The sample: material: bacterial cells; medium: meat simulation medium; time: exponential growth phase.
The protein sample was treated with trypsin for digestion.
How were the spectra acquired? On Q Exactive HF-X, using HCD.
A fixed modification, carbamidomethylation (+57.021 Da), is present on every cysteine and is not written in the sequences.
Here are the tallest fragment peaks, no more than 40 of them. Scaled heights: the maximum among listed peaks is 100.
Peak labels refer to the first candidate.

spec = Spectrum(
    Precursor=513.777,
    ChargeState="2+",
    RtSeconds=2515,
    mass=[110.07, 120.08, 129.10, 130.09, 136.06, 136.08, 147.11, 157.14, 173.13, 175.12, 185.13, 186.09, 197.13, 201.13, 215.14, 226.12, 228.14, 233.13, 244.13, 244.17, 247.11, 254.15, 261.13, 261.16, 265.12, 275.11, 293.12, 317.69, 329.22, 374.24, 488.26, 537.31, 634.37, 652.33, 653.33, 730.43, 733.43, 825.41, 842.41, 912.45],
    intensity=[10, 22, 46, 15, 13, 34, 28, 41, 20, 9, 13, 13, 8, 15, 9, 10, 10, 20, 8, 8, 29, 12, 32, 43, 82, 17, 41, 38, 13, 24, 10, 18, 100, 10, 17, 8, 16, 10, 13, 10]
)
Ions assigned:
  147.11 y(1) +K
  261.16 y(2) +N
  374.24 y(3) +L
  537.31 y(4) +Y
  634.37 y(5) +P
  317.69 y(5)^2+
  733.43 y(6) +V
  293.12 b(2) +EY
  129.10 y(1)-H2O
  130.09 y(1)-NH3
  244.13 y(2)-NH3
  275.11 b(2)-H2O
  265.12 a(2)
  197.13 int VP
  228.14 int LN
  233.13 int PY-CO
  261.13 int PY
  488.26 int PYLN
  136.08 immonium Y
Matches:
- EYVPYLNK picked at isotope +1 (confidence 0.90)
- AIDYGFVNK (confidence 0.05)
Theoretical neutral mass: 1024.5229 Da
Bond coverage: 6 of 7
Order not shown by the fragments: E1-Y2